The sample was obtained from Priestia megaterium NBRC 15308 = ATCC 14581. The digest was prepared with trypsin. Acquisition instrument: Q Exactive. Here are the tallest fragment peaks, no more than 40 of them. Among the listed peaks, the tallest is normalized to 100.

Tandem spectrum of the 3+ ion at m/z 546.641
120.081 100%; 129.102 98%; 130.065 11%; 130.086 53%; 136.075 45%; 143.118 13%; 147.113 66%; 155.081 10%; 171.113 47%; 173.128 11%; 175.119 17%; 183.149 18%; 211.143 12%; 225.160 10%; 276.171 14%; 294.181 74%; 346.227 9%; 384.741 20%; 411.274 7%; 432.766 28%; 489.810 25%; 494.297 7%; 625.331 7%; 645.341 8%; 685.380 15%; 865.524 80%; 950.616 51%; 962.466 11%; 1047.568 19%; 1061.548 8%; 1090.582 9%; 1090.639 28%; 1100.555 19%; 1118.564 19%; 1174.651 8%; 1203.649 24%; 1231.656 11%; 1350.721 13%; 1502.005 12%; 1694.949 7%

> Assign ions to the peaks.
147.113 y1 +K | 294.181 y2 +F | 494.297 y4 +SI | 1090.639 y9 | 171.113 b2 +LG | 1231.656 b11 | 129.102 y1-H2O | 130.086 y1-NH3 | 276.171 y2-H2O | 1350.721 y11-H2O | 143.118 a2 | 1203.649 a11 | 183.149 internal-PL-CO | 211.143 internal-PL | 120.081 imm F | 136.075 imm Y

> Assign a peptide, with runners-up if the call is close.
LGVYDRPLVMSIFK [confident]

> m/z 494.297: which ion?
The annotation at m/z 494.297 is y4, which stands for the last 4 residues (SIFK), charge 1+.